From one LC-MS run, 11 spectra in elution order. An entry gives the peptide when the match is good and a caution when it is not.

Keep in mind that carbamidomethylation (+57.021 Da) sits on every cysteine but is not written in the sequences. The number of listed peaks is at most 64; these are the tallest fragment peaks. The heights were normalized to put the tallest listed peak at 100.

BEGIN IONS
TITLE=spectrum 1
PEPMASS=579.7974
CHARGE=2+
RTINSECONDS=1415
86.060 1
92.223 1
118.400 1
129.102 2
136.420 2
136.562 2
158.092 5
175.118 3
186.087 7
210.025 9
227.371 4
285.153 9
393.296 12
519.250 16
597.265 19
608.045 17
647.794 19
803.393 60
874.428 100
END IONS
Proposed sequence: NAVANAVTNER
Estimated probability: 0.99
Peak identities: a(2) at 158.09, y(1) at 175.12, b(2) at 186.09, b(3) at 285.15, y(4) at 519.25, y(7) at 803.39, y(8) at 874.43

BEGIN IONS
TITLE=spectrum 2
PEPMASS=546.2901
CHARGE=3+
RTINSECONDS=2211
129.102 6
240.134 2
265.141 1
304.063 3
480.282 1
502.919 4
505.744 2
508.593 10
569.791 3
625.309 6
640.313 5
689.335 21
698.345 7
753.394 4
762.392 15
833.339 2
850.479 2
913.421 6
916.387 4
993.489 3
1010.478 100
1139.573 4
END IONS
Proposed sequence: LKEQKPCLCGYLK
Estimated probability: 0.99
Peak identities: y(1)-18 at 129.10, y(4) at 480.28, y(8)^2+ at 505.74, y(12)^3+ at 508.59, y(9)^2+ at 569.79, y(10)-17^2+ at 625.31, y(5) at 640.31, b(11)^2+ at 689.34, y(11)^2+ at 698.35, y(6) at 753.39, y(12)^2+ at 762.39, y(7) at 913.42, y(8) at 1010.48, b(9)-18 at 1139.57

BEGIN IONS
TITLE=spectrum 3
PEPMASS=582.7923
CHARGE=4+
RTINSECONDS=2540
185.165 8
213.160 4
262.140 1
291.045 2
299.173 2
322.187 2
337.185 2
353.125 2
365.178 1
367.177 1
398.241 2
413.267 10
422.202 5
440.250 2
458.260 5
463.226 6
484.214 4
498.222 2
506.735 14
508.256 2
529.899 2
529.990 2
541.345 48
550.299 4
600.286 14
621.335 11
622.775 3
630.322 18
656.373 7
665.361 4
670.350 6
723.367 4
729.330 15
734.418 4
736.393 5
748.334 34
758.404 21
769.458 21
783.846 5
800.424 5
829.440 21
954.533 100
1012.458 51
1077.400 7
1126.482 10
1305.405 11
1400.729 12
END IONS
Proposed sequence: VIIDLHAAPGSQNPWEHSSNR
Estimated probability: 0.90
Peak identities: a(2) at 185.17, b(2) at 213.16, int LHA at 322.19, y(4) at 463.23, int PGSQN at 484.21, y(8)-17^2+ at 498.22, y(8)^2+ at 506.74, y(5) at 600.29, y(6) at 729.33, y(13)^2+ at 748.33, y(14)^2+ at 783.85, b(15)^2+ at 800.42, y(8) at 1012.46, y(9) at 1126.48

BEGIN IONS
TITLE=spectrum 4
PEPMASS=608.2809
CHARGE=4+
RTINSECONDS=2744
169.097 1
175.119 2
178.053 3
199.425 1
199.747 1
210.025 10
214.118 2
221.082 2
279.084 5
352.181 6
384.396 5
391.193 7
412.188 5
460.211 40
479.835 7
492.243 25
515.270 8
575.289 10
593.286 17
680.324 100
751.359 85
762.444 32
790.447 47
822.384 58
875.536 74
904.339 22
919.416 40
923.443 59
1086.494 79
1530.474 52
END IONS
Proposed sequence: AAAPAGCCSGIQSLYTAASTTTDR
Estimated probability: 0.90
Peak identities: int AP at 169.10, y(1) at 175.12, b(3) at 214.12, y(3) at 391.19, y(4) at 492.24, y(5) at 593.29, y(6) at 680.32, y(7) at 751.36, y(8) at 822.38, y(9) at 923.44, y(10) at 1086.49

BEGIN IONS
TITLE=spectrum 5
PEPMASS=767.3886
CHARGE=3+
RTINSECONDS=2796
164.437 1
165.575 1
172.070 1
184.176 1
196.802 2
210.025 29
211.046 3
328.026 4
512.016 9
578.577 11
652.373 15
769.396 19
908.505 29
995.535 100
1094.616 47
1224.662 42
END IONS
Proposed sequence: SSFTQVWQNGAVSGQALQVHR
Estimated probability: 0.60
Peak identities: int NG at 172.07, y(8) at 908.51, y(9) at 995.54, y(10) at 1094.62

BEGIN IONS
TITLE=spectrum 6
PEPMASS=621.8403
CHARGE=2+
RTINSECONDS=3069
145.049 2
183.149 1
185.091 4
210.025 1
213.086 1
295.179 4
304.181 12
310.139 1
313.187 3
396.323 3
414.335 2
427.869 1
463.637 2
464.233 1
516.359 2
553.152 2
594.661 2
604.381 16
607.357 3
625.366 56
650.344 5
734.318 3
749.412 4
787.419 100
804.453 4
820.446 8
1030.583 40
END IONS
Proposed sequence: DPPLAVFQLDK
Estimated probability: 0.99
Peak identities: a(2) at 185.09, b(2) at 213.09, b(3) at 310.14, int PPLAVF at 625.37, y(5) at 650.34, y(6) at 749.41, y(7) at 820.45, y(9) at 1030.58

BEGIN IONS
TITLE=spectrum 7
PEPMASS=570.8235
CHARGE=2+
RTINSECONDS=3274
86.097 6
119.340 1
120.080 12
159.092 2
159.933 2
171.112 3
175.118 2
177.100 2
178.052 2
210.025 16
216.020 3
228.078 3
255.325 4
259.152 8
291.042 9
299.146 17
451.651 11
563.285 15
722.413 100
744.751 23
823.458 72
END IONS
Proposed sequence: LGFTSSILFR
Estimated probability: 0.90
Peak identities: L/I immonium at 86.10, F immonium at 120.08, b(2) at 171.11, y(1) at 175.12, y(6) at 722.41, y(7) at 823.46

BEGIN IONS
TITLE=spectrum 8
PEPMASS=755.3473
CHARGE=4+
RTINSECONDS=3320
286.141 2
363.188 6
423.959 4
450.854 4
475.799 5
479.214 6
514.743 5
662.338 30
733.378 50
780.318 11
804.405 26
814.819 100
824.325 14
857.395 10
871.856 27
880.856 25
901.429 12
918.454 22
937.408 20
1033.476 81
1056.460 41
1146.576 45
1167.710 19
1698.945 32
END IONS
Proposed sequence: LHFHDCFVNGCDGSLLLDNAAGIESEK
Estimated probability: 0.90
Peak identities: y(3) at 363.19, b(7)^2+ at 479.21, y(6) at 662.34, y(7) at 733.38, b(13)^2+ at 780.32, y(8) at 804.41, b(14)-18^2+ at 814.82, b(15)-17^2+ at 871.86, y(9)-17 at 901.43, y(9) at 918.45, y(10) at 1033.48, b(8) at 1056.46, y(11) at 1146.58

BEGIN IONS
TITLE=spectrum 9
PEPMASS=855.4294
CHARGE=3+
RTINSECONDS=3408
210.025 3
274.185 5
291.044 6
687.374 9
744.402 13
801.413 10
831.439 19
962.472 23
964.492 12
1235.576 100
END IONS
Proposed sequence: ITCISPTSATIALGSEMSGGIQDVR
Estimated probability: 0.90
Peak identities: y(2) at 274.19, y(6) at 687.37, y(7) at 744.40, y(8) at 831.44, y(9) at 962.47, y(12) at 1235.58

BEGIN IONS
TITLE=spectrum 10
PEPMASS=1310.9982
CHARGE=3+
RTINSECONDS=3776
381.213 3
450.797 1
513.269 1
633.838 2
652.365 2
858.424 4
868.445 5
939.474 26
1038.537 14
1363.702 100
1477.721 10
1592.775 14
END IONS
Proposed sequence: GPIQLTGQSNYDLAGQAIGQDLVNNPDLVATDATVSFK
Estimated probability: 0.60
Peak identities: y(3) at 381.21, y(12)^2+ at 633.84, y(6) at 652.37, y(8) at 868.45, y(9) at 939.47, y(10) at 1038.54, y(13) at 1363.70

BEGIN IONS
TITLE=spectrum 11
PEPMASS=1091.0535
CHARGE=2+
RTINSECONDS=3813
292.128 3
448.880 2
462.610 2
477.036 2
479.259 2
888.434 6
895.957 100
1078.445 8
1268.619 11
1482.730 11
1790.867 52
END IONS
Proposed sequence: SFGVPPNTLAEYALNQFANK
Estimated probability: 0.90
Peak identities: b(3) at 292.13, y(4) at 479.26, y(16)^2+ at 895.96, y(11) at 1268.62

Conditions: The digesting enzyme was trypsin. The data come from Q Exactive.